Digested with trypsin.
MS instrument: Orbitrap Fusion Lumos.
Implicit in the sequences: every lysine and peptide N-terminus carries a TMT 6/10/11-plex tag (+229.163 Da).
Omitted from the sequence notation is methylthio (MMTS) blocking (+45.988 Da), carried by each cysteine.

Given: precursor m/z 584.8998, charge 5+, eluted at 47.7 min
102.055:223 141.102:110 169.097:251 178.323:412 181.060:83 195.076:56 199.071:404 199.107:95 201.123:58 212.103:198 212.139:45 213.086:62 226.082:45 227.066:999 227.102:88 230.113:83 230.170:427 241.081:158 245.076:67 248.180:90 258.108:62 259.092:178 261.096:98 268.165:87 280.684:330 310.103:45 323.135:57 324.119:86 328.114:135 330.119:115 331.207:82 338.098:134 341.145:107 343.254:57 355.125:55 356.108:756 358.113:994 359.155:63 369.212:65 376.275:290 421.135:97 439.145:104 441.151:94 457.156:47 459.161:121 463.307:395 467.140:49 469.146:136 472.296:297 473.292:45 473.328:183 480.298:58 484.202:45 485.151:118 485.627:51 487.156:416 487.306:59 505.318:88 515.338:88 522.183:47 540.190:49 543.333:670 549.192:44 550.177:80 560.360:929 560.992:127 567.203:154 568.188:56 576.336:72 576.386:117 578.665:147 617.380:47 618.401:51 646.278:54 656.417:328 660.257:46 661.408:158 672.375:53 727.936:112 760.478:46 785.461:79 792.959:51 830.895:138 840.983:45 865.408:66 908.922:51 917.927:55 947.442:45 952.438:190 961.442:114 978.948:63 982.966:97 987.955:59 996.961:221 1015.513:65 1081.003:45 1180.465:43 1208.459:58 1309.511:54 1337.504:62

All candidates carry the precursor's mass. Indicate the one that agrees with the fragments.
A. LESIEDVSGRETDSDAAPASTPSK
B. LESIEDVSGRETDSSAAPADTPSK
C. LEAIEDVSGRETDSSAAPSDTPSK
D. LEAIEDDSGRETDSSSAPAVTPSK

Final answer: D, LEAIEDDSGRETDSSSAPAVTPSK. The b and y ions that match come to 8 for A, 8 for B, 11 for C and 18 for D.

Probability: 0.99
Assignments: imm(E) 102.055, intact tag 230.170, internal-PAV 268.165, y3^2 280.684, y4^2 331.207, b1 343.254, internal-PAVT 369.212, y1 376.275, y2 463.307, b2 472.296, a3 515.338, b3 543.333, y3 560.360, b4 656.417, y4 661.408, y5 760.478, b5 785.461, b13^2 830.895, b14-H2O^2 865.408, b15-H2O^2 908.922, b15^2 917.927, b16-H2O^2 952.438, b16^2 961.442, b17-H2O^2 987.955, b17^2 996.961, b7 1015.513, b19^2 1081.003